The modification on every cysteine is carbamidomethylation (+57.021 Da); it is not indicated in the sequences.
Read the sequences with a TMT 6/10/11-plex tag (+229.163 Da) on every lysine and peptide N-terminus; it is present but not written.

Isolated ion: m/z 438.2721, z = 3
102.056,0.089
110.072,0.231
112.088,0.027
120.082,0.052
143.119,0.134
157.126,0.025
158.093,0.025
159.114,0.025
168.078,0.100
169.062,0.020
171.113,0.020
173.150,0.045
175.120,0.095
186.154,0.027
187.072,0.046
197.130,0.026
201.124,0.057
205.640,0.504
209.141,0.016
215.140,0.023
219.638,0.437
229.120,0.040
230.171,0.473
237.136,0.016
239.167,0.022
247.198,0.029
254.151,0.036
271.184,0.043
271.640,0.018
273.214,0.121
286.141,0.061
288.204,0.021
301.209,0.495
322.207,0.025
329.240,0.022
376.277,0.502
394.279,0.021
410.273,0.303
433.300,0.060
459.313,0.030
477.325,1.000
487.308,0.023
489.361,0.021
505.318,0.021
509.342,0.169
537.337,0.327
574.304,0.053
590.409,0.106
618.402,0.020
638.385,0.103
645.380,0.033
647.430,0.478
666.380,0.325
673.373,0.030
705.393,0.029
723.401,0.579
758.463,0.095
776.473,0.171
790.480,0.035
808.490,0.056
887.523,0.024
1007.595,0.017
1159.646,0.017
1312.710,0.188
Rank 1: AHVEGITK [firm, 99%]
Modified residues: only the fixed ones
Molecular formula: C53[13C]8H103N13[15N]2O16
Precursor error: +2.2 ppm
Matched intensity: 79%
Cleavages seen: 7 of 7
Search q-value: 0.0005
Species: Cupriavidus necator
Measured neutral mass: 1311.794 Da
Explained peaks:
102.056,0.089 = Imm-E
110.072,0.231 = Imm-H
112.088,0.027 = unknown
120.082,0.052 = unknown
143.119,0.134 = int GI-CO
157.126,0.025 = unknown
158.093,0.025 = unknown
159.114,0.025 = unknown
168.078,0.100 = unknown
169.062,0.020 = int EG-H2O
171.113,0.020 = int GI
173.150,0.045 = unknown
175.120,0.095 = unknown
186.154,0.027 = unknown
187.072,0.046 = int EG
197.130,0.026 = int IT-H2O
201.124,0.057 = int VE-CO
205.640,0.504 = unknown
209.141,0.016 = int HV-CO
215.140,0.023 = int IT
219.638,0.437 = b2^2
229.120,0.040 = int VE
230.171,0.473 = tag ion
237.136,0.016 = int HV
239.167,0.022 = y2^2
247.198,0.029 = unknown
254.151,0.036 = unknown
271.184,0.043 = unknown
271.640,0.018 = unknown
273.214,0.121 = a1
286.141,0.061 = int VEG
288.204,0.021 = unknown
301.209,0.495 = b1
322.207,0.025 = unknown
329.240,0.022 = unknown
376.277,0.502 = y1
394.279,0.021 = unknown
410.273,0.303 = a2
433.300,0.060 = unknown
459.313,0.030 = y2-H2O
477.325,1.000 = y2
487.308,0.023 = unknown
489.361,0.021 = unknown
505.318,0.021 = unknown
509.342,0.169 = a3
537.337,0.327 = b3
574.304,0.053 = unknown
590.409,0.106 = y3
618.402,0.020 = unknown
638.385,0.103 = a4
645.380,0.033 = unknown
647.430,0.478 = y4
666.380,0.325 = b4
673.373,0.030 = unknown
705.393,0.029 = b5-H2O
723.401,0.579 = b5
758.463,0.095 = y5-H2O
776.473,0.171 = y5
790.480,0.035 = unknown
808.490,0.056 = unknown
887.523,0.024 = unknown
1007.595,0.017 = unknown
1159.646,0.017 = unknown
1312.710,0.188 = unknown

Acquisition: Source species: Cupriavidus necator H16. Sample details: strain: H16; material: cells. Proteolysis was carried out with trypsin. The mass spectrometer was Q Exactive. Note that fragments of known charge are reported as if singly charged.